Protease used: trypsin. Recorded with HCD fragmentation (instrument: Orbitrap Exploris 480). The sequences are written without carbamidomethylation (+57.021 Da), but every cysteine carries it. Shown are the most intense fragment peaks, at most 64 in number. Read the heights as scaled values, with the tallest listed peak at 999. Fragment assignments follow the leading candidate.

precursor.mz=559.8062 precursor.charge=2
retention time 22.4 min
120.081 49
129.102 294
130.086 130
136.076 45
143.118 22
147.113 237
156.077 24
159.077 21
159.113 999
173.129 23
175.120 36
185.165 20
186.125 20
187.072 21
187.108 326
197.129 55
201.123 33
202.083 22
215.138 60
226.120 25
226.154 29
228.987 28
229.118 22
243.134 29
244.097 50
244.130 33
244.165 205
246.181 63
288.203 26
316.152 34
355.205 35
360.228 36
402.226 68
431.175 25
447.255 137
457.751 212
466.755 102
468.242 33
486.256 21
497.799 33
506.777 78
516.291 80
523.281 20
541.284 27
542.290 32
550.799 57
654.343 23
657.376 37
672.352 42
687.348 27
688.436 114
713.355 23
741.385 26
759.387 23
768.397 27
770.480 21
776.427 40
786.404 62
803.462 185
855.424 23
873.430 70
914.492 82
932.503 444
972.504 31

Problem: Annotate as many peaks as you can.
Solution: 147.113 [y1] | 246.181 [y2] | 360.228 [y3] | 447.255 [y4] | 688.436 [y6] | 803.462 [y7] | 932.503 [y8] | 466.755 [y8 2+] | 516.291 [y9 2+] | 187.108 [b2] | 316.152 [b3] | 431.175 [b4] | 672.352 [b6] | 759.387 [b7] | 873.430 [b8] | 972.504 [b9] | 129.102 [y1-H2O] | 130.086 [y1-NH3] | 914.492 [y8-H2O] | 457.751 [y8-H2O 2+] | 654.343 [b6-H2O] | 741.385 [b7-H2O] | 855.424 [b8-H2O] | 159.113 [a2] | 550.799 [parent-H2O 2+] | 173.129 [int. LS-CO] | 201.123 [int. LS] | 202.083 [int. SN] | 229.118 [int. VE] | 244.130 [int. DK] | 486.256 [int. EDKL]

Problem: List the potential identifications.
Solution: SVEDKLSNVK [99%]

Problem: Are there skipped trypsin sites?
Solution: 1 missed: after K5.

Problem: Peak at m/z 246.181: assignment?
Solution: What appears at m/z 246.181 is y2, namely the last 2 residues (VK), charge 1+.

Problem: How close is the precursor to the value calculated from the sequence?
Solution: The expected m/z is 559.8062, making the error 0.0 ppm.